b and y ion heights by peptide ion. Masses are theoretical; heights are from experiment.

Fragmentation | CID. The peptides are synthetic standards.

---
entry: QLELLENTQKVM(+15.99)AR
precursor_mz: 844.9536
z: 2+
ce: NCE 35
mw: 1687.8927
x: [242.150, 246.156, 371.193, 393.191, 425.234, 482.256, 484.277, 492.260, 546.777, 597.361, 599.327, 603.319, 620.355, 659.861, 724.382, 726.403, 748.413, 780.924, 840.446, 849.461, 941.494, 963.504, 1069.552, 1092.547, 1197.647, 1205.631, 1296.716, 1318.715, 1443.751, 1447.757, 1514.788, 1560.841]
height: [1, 6, 31, 27, 2, 13, 16, 37, 1, 9, 5, 8, 34, 30, 22, 30, 46, 26, 2, 8, 7, 100, 9, 97, 7, 61, 22, 22, 2, 19, 5, 2]
ann: ["b2", "y2", "b3", "y3", "y7++", "y8++", "b4", "y4", "y9++", "b5", "b10++", "y10++", "y5", "y11++", "y12++", "b6", "y6", "y13++", "b7", "y7", "b8", "y8", "b9", "y9", "b10", "y10", "b11", "y11", "b12", "y12", "b13", "y13"]

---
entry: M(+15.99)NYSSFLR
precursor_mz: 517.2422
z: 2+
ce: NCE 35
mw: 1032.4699
x: [175.119, 262.086, 288.203, 305.171, 386.703, 425.149, 435.271, 512.181, 522.303, 599.213, 609.336, 746.281, 772.399, 859.365, 886.442]
height: [9, 43, 20, 1, 1, 50, 15, 1, 19, 2, 100, 2, 58, 4, 9]
ann: ["y1", "b2", "y2", "y5++", "y6++", "b3", "y3", "b4", "y4", "b5", "y5", "b6", "y6", "b7", "y7"]

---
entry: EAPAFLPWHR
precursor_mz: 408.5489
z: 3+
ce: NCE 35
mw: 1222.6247
x: [175.119, 201.087, 298.140, 298.159, 312.178, 354.701, 369.177, 428.235, 463.753, 498.257, 512.280, 516.245, 525.264, 547.798, 595.310, 629.329, 708.394, 855.462]
height: [2, 2, 12, 12, 1, 100, 1, 33, 15, 47, 24, 1, 1, 1, 1, 1, 1, 1]
ann: ["y1", "b2", "b3", "y4++", "y2", "y5++", "b4", "y6++", "y7++", "y3", "y8++", "b5", "b9++", "y9++", "y4", "b6", "y5", "y6"]

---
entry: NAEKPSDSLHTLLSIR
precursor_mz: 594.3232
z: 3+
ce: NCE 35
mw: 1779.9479
x: [175.119, 186.087, 188.121, 222.116, 288.203, 301.205, 315.130, 371.672, 375.235, 415.188, 420.259, 443.225, 476.801, 488.319, 520.317, 540.259, 540.278, 577.830, 601.403, 621.346, 627.310, 647.325, 669.872, 702.451, 703.867, 733.920, 742.337, 747.383, 798.441, 803.925, 829.369, 839.510, 942.453, 952.594, 1039.626, 1079.512, 1154.653, 1293.643, 1338.738]
height: [3, 9, 1, 2, 3, 1, 21, 1, 14, 1, 34, 3, 5, 33, 73, 42, 42, 7, 31, 5, 2, 14, 100, 78, 33, 61, 41, 10, 44, 1, 6, 21, 30, 1, 2, 1, 1, 1, 1]
ann: ["y1", "b2", "y3++", "b4++", "y2", "y5++", "b3", "b7++", "y3", "b8++", "y7++", "b4", "y8++", "y4", "y9++", "b10++", "b5", "y10++", "y5", "y11++", "b6", "b12++", "y12++", "y6", "b13++", "y13++", "b7", "b14++", "y14++", "b15++", "b8", "y7", "b9", "y8", "y9", "b10", "y10", "b12", "y12"]

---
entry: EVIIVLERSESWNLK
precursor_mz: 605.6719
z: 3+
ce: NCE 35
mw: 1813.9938
x: [229.118, 260.197, 324.179, 342.202, 374.240, 432.217, 455.286, 510.267, 520.311, 554.355, 560.319, 574.788, 584.832, 631.330, 647.351, 667.439, 680.865, 721.388, 737.407, 776.394, 778.409, 793.949, 796.482, 834.951, 843.483, 863.426, 1039.615, 1255.689, 1555.812]
height: [2, 2, 8, 3, 1, 1, 2, 7, 1, 2, 5, 26, 4, 63, 12, 3, 100, 2, 28, 3, 5, 18, 1, 11, 1, 5, 1, 1, 1]
ann: ["b2", "y2", "y5++", "b3", "y3", "y7++", "b4", "y8++", "b9++", "b5", "y4", "y9++", "b10++", "y10++", "y5", "b6", "y11++", "b12++", "y12++", "y6", "b13++", "y13++", "b7", "b14++", "y14++", "y7", "b9", "b11", "b13"]

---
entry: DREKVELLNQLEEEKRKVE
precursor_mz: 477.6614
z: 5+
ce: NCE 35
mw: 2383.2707
x: [136.571, 148.060, 177.096, 188.116, 201.093, 210.119, 247.129, 253.133, 263.492, 266.166, 272.135, 290.828, 306.507, 314.674, 328.522, 349.521, 375.224, 379.196, 394.735, 401.178, 409.223, 429.902, 446.917, 459.256, 467.916, 489.932, 505.611, 529.273, 531.325, 543.305, 549.301, 575.960, 586.320, 613.330, 618.658, 628.341, 644.349, 659.420, 669.872, 670.692, 701.370, 705.055, 713.390, 734.394, 746.413, 757.089, 757.384, 788.462, 798.915, 814.454, 863.436, 870.468, 917.505, 983.552, 1057.079, 1097.595, 1225.654]
height: [1, 1, 1, 1, 2, 1, 1, 1, 1, 1, 2, 1, 2, 3, 3, 4, 3, 6, 16, 3, 1, 6, 6, 40, 11, 2, 5, 7, 5, 3, 29, 3, 4, 100, 1, 2, 17, 2, 11, 3, 5, 1, 1, 7, 1, 1, 1, 1, 7, 1, 1, 1, 1, 1, 1, 1, 1]
ann: ["b2++", "y1", "b4+++", "y3++", "b3++", "b5+++", "y2", "b6+++", "y6+++", "y4++", "b2", "b7+++", "y7+++", "b5++", "b8+++", "y8+++", "y3", "b6++", "y6++", "b3", "b10+++", "y10+++", "b11+++", "y7++", "y11+++", "b12+++", "y12+++", "b4", "y4", "y13+++", "b9++", "b14+++", "y14+++", "b10++", "b15+++", "b5", "y10++", "y5", "b11++", "b16+++", "y11++", "y17+++", "b17+++", "b12++", "b18+++", "y18+++", "b6", "y6", "b13++", "y13++", "b14++", "b7", "y7", "b8", "y17++", "b9", "b10"]

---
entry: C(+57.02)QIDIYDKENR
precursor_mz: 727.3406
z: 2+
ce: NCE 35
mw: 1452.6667
x: [289.096, 289.162, 331.167, 402.181, 418.204, 469.241, 517.208, 526.754, 546.299, 583.263, 583.296, 630.292, 640.285, 647.325, 661.326, 793.355, 824.390, 908.382, 937.474, 1036.477, 1052.501, 1165.519, 1165.585, 1279.562, 1293.643]
height: [67, 67, 2, 26, 15, 8, 45, 4, 100, 21, 21, 23, 4, 3, 34, 9, 99, 27, 76, 6, 90, 75, 75, 5, 1]
ann: ["b2", "y2", "y5++", "b3", "y3", "y7++", "b4", "y8++", "y4", "b9++", "y9++", "b5", "b10++", "y10++", "y5", "b6", "y6", "b7", "y7", "b8", "y8", "b9", "y9", "b10", "y10"]

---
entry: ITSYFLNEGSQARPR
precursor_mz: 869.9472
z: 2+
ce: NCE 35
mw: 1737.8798
x: [272.172, 302.171, 386.215, 428.273, 450.736, 465.234, 499.310, 507.757, 612.303, 627.369, 637.834, 714.401, 719.365, 725.387, 734.365, 762.881, 771.422, 813.405, 839.430, 900.465, 968.472, 1014.508, 1025.494, 1112.526, 1127.592, 1240.584, 1274.660, 1311.622, 1437.723, 1467.723, 1524.755, 1564.775]
height: [22, 4, 14, 4, 3, 4, 21, 8, 14, 6, 18, 7, 26, 9, 1, 45, 100, 21, 26, 11, 13, 18, 1, 11, 14, 7, 6, 2, 1, 45, 2, 9]
ann: ["y2", "b3", "y7++", "y3", "y8++", "b4", "y4", "y9++", "b5", "y5", "y11++", "y6", "y12++", "b6", "b13++", "y13++", "y7", "y14++", "b7", "y8", "b8", "y9", "b9", "b10", "y10", "b11", "y11", "b12", "y12", "b13", "y13", "b14"]

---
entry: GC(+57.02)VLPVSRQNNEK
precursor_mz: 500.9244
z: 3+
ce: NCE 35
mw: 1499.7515
x: [147.113, 218.059, 276.155, 316.654, 317.128, 390.198, 394.704, 430.212, 438.220, 487.754, 504.241, 527.265, 536.281, 556.287, 592.823, 613.309, 632.300, 642.357, 677.830, 713.365, 788.401, 869.466, 974.501, 1225.611]
height: [1, 11, 1, 1, 8, 1, 1, 5, 1, 3, 1, 1, 29, 2, 58, 2, 1, 100, 1, 1, 1, 1, 1, 1]
ann: ["y1", "b2", "y2", "y5++", "b3", "y3", "y6++", "b4", "y7++", "y8++", "y4", "b5", "y9++", "b10++", "y10++", "b11++", "y5", "y11++", "b12++", "b7", "y6", "b8", "y8", "b11"]

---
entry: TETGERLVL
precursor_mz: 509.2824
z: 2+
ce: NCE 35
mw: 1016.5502
x: [231.098, 231.170, 315.203, 332.145, 337.659, 344.254, 389.167, 394.201, 394.237, 443.735, 500.355, 518.209, 629.398, 674.310, 686.420, 787.394, 787.467, 886.463, 916.510]
height: [28, 28, 1, 4, 1, 1, 1, 15, 15, 95, 100, 1, 2, 4, 11, 66, 66, 18, 1]
ann: ["b2", "y2", "y5++", "b3", "b6++", "y3", "b4", "b7++", "y7++", "b8++", "y4", "b5", "y5", "b6", "y6", "b7", "y7", "b8", "y8"]

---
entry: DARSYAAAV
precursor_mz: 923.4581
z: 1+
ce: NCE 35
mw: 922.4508
x: [331.198, 343.172, 430.204, 494.261, 581.293, 593.268, 664.305, 735.342, 737.394, 806.379, 808.431]
height: [1, 2, 1, 1, 1, 1, 2, 4, 3, 8, 100]
ann: ["y4", "b3", "b4", "y5", "y6", "b5", "b6", "b7", "y7", "b8", "y8"]